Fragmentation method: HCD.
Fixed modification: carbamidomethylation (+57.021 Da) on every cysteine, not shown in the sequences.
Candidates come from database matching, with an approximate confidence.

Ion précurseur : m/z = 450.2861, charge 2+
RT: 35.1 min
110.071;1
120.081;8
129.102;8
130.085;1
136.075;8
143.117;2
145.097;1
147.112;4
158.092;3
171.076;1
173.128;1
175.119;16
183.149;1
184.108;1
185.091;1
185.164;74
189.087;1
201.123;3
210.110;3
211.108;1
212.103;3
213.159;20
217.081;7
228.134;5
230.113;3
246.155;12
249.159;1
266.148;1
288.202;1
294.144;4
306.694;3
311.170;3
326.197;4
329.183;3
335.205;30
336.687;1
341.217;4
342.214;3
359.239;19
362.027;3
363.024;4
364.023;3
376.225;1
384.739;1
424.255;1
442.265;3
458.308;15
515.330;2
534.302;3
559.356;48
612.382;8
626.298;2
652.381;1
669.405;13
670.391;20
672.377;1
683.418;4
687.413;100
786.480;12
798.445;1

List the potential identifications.
LVQTVLAR
Confidence: very high, 99%

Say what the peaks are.
158.092 [y1-NH3], 173.128 [int TV-CO], 175.119 [y1], 185.164 [a2], 201.123 [int TV], 212.103 [int QT-H2O], 213.159 [b2], 228.134 [int VQ], 230.113 [int QT], 246.155 [y2], 311.170 [int VQT-H2O], 329.183 [int VQT], 335.205 [y6-H2O++], 341.217 [b3], 342.214 [y3-NH3], 359.239 [y3], 384.739 [y7-H2O++], 424.255 [b4-H2O], 442.265 [b4], 458.308 [y4], 559.356 [y5], 669.405 [y6-H2O], 670.391 [y6-NH3], 687.413 [y6], 786.480 [y7]